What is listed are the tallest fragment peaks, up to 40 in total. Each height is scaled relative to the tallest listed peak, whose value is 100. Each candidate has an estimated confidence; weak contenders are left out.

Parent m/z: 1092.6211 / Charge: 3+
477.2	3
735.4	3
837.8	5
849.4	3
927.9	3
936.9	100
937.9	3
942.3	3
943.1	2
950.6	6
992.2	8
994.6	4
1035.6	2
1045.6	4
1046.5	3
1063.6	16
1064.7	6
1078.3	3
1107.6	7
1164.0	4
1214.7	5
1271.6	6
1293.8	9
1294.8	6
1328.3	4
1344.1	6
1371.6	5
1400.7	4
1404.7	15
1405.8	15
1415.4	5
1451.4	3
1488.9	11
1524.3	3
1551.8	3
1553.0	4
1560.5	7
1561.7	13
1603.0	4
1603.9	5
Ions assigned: y9 1293.8, y12 +PIV 1603.0, y14²⁺ +LR 936.9, y18²⁺ 1164.0, b5 735.4, b6 +N 849.4, b7 +T 950.6, b8 +L 1063.6, b11 +PED 1404.7, b13²⁺ +LR 837.8, b16²⁺ +PIV 992.2, y23-H2O²⁺ 1405.8, b8-H2O 1045.6, a8 1035.6, b8 iso1 1064.7, y9 iso1 1294.8, y12 iso1 1603.9
Putative peptide: [TMT6plex]-AFSSLNTLPEDLRPIVPLFC[Carbamidomethyl]SVLTK[TMT6plex] [confident, 99%]
Chemical formula: C145[13C]8H249N33[15N]2O41S
Calculated monoisotopic mass: 3274.8405 Da
Precursor mass error: +0.3 ppm
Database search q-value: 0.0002
Neutral mass: 3274.841 Da
Order taken from the database: A1-L5, P9-D11, L12-R13, P14-V16, P17-K25

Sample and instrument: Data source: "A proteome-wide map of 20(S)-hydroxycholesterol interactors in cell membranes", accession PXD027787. The sample material stems from Mus musculus. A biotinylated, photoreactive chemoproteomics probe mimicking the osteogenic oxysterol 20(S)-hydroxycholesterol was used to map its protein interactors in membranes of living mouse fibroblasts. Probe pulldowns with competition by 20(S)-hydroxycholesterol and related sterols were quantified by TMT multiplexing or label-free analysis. Experimental condition: strain: NIH3T3; material: cell lysate; extract: biotinylated 20(S)-hydroxycholesterol probe pulldown; method: TMT6plex labelling, real-time search. Digested with trypsin. The data were collected using CID fragmentation. Low-resolution MS/MS; allow 0.5 m/z on fragment masses.